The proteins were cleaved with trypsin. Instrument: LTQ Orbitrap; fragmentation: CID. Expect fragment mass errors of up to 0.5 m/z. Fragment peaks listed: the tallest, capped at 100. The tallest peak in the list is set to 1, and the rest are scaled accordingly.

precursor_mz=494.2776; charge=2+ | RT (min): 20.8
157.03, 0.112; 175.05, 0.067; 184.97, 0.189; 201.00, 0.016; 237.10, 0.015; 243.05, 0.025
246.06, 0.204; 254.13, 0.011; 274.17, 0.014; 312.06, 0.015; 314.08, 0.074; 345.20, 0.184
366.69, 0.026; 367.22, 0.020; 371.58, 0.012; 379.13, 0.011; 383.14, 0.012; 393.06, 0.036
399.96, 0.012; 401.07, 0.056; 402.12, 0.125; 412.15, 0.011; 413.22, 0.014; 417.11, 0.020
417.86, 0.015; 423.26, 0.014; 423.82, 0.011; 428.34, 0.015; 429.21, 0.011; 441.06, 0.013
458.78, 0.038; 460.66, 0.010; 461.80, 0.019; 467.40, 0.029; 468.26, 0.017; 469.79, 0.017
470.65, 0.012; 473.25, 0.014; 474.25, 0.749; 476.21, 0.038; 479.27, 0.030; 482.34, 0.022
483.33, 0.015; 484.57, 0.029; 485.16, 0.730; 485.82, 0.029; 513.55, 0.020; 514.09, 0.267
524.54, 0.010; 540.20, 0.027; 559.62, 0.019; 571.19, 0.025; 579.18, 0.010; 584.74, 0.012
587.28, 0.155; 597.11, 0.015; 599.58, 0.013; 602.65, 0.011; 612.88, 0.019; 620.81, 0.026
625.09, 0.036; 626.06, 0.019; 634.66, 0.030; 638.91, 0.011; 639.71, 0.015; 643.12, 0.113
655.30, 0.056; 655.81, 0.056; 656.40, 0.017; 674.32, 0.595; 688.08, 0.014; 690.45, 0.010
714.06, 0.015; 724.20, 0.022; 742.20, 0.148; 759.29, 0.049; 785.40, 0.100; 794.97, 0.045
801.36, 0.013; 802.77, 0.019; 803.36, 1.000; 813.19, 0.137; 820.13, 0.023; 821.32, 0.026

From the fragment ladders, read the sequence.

A precursor at m/z 494.2776 with charge 2+ means a neutral mass of 986.541 Da.

The y series is read from the C-terminus and starts from water plus a proton (19.018):
y1 175.05: +156.03 = R
y2 246.06: +71.01 = A
y3 345.20: +99.14 = V
y4 474.25: +129.05 = E
y5 587.28: +113.03 = L/I
y6 674.32: +87.04 = S
y7 803.36: +129.04 = E
Whole peptide (MH+) minus the last y ion: 184.19 = a mass that would fit A + L/I, or P + S

b ions read from the N-terminal end; the starting point is a proton (1.007):
b2 184.97: +183.96 = a mass that would fit A + L/I, or P + S
b3 314.08: +129.11 = E
b4 401.07: +86.99 = S
b5 514.09: +113.02 = L/I
b6 643.12: +129.03 = E
b7 742.20: +99.08 = V
b8 813.19: +70.99 = A
What is left from the last b ion to MH+ less water: 156.35 = R

The steps fix [183.96 Da]ESLEVAR, where a mass stands for residues that they leave open. I and L are not distinguished.

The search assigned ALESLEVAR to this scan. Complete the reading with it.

183.96 = AL (calculated 184.121)
The peptide's calculated mass is 986.540 Da.

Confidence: secure, 99%
Fragment matches: {"157.03": "a2 or y1-H2O", "175.05": "y1", "184.97": "b2", "246.06": "y2", "314.08": "b3", "345.20": "y3", "401.07": "b4", "402.12": "y7(2+)", "458.78": "y8(2+)", "474.25": "y4", "485.16": "p-H2O(2+)", "514.09": "b5", "587.28": "y5", "625.09": "b6-H2O", "626.06": "b6-H2O 13C", "643.12": "b6", "674.32": "y6", "724.20": "b7-H2O", "742.20": "b7", "785.40": "y7-H2O or a8", "803.36": "y7", "813.19": "b8"}